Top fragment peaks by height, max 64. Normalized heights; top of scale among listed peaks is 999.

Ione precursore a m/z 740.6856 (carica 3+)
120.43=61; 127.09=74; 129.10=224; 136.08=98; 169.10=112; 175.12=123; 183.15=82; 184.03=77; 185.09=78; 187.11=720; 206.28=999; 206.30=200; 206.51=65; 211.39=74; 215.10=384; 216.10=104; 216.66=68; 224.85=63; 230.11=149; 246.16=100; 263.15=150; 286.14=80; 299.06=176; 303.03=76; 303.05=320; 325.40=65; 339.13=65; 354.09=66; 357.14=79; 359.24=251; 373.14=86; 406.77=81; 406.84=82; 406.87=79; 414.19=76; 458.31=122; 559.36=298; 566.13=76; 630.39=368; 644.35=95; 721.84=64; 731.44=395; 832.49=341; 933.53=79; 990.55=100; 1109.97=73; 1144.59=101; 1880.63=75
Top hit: DVANNTNEEAGDGTTTATVLAR, 99%
Mods: none
Precursor mass error: +2.1 ppm
Matched intensity: 47%
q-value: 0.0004
Organism: Homo sapiens
Specificity: one end was not made by the enzyme
Stretches of unproven order: D1-V2, N4-D12
Ion assignments: y1 = 175.12 | a2 = 187.11 | b2 = 215.10 | internal NT = 216.10 | y2 = 246.16 | b3 = 286.14 | y3 = 359.24 | internal NEE = 373.14 | y4 = 458.31 | y5 = 559.36 | y6 = 630.39 | y7 = 731.44 | y8 = 832.49 | y9 = 933.53 | y10 = 990.55 | y12-H2O = 1144.59

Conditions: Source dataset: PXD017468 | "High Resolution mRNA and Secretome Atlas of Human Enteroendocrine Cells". Organism: Homo sapiens. Conditions of this sample: material: organoid conditioned medium; treatment: forskolin; dose: 10 µM; time: 24 h secretion after 5 days differentiation; extract: 10 kDa filtrate, endogenous peptides. Enzymatic digestion was performed using trypsin. These are HCD spectra acquired on Q Exactive HF.